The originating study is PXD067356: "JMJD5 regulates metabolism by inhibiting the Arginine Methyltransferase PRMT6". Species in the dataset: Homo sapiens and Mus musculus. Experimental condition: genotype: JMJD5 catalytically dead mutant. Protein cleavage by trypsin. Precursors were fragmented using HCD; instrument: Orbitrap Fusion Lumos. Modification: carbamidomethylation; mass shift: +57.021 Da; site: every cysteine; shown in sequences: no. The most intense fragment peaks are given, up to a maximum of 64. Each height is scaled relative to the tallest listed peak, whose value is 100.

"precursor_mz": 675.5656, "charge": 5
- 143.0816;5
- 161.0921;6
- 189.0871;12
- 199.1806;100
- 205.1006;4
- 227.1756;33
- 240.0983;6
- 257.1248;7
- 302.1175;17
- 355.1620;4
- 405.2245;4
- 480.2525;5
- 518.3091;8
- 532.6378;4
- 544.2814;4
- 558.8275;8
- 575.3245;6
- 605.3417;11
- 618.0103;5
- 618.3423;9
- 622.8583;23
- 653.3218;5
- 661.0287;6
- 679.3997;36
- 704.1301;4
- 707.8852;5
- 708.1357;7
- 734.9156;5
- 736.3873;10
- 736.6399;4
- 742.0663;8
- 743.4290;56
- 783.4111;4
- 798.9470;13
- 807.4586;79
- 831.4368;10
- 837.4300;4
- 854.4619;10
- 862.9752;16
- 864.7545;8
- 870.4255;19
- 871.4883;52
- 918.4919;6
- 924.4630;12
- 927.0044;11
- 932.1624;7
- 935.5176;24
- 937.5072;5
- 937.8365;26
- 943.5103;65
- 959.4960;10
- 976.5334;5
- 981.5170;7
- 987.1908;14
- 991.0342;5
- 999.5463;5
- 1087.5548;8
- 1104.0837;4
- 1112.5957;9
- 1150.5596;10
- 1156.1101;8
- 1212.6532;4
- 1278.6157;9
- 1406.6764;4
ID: LISTMPGIHLSPEQQQQQLQSLREQVRTK (99%)
Modifications: none
Formula: C144H245N45O46S
Explained intensity: 71%
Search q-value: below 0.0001
Taxon: Homo sapiens
Measured neutral mass: 3372.792 Da
Order not shown by the fragments: S3-T4, P6-I8, P12-E13, S21-K29
Peak labels: 558.8275 (y9++), 622.8583 (y10++), 679.3997 (y11++), 743.4290 (y12++), 807.4586 (y13++), 871.4883 (y14++), 935.5176 (y15++), 999.5463 (y16++), 1112.5957 (y18++), 742.0663 (y18+++), 1156.1101 (y19++), 1212.6532 (y20++), 854.4619 (y21+++), 943.5103 (y24+++), 987.1908 (y25+++), 227.1756 (b2), 734.9156 (y12-NH3++), 798.9470 (y13-NH3++), 862.9752 (y14-NH3++), 927.0044 (y15-NH3++), 991.0342 (y16-NH3++), 1104.0837 (y18-NH3++), 199.1806 (a2), 161.0921 (internal ST-CO), 189.0871 (internal ST), 257.1248 (internal QQ), 355.1620 (internal PEQ), 405.2245 (internal PGIH), 518.3091 (internal PGIHL), 605.3417 (internal PGIHLS)